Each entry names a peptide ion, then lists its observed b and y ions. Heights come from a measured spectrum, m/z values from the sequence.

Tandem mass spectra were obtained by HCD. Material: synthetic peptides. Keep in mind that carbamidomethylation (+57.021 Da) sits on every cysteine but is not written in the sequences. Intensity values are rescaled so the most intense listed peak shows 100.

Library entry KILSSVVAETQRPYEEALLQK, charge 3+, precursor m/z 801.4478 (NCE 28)
147.113 13 y1
242.186 17 b2
275.171 18 y2
355.270 12 b3
388.255 11 y3
442.302 3 b4
501.340 4 y4
529.334 3 b5
572.377 3 y5
628.403 8 b6
656.883 3 b12^2
727.471 5 b7
738.396 8 y12^2
802.918 5 y13^2
838.436 18 y14^2
887.970 28 y15^2
915.983 7 b16^2
937.505 12 y16^2
951.502 15 b17^2
981.021 20 y17^2
1008.044 18 b18^2
1024.537 58 y18^2
1064.586 8 b19^2
1081.079 100 y19^2
1090.578 5 y9
1128.615 4 b20^2
1137.621 25 y20^2

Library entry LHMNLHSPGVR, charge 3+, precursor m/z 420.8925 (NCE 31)
175.119 21 y1
214.634 19 y4^2
251.150 51 b2
258.150 6 y5^2
326.680 13 y6^2
331.209 10 y3
373.692 12 b6^2
382.191 9 b3
417.208 7 b7^2
428.262 100 y4
440.243 5 y8^2
496.234 33 b4
505.764 26 y9^2
515.294 76 y5
574.293 15 y10^2
609.318 20 b5
652.353 20 y6
765.437 6 y7
879.480 9 y8

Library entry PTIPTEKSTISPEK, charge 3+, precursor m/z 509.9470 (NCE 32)
147.113 15 y1
199.108 42 b2
276.155 4 y2
312.192 8 b3
373.208 30 y3
409.245 1 b4
427.735 1 b8^2
445.253 5 y8^2
460.240 21 y4
478.258 1 b9^2
509.774 5 y9^2
510.292 21 b5
560.298 8 y10^2
573.324 8 y5
578.316 1 b11^2
608.825 100 y11^2
639.335 4 b6
665.367 14 y12^2
674.372 11 y6
691.364 1 b13^2
715.891 5 y13^2
761.404 27 y7
767.430 1 b7
854.462 1 b8
889.499 6 y8
955.509 1 b9
1018.542 6 y9
1119.589 5 y10
1155.626 1 b11
1216.642 10 y11

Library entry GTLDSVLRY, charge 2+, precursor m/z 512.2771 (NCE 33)
159.076 13 b2
182.081 4 y1
272.160 1 b3
319.187 1 y5^2
338.182 9 y2
387.187 2 b4
421.740 1 b8^2
433.243 1 y7^2
451.266 23 y3
474.219 1 b5
550.335 16 y4
637.367 66 y5
752.394 100 y6
842.473 2 b8
865.478 37 y7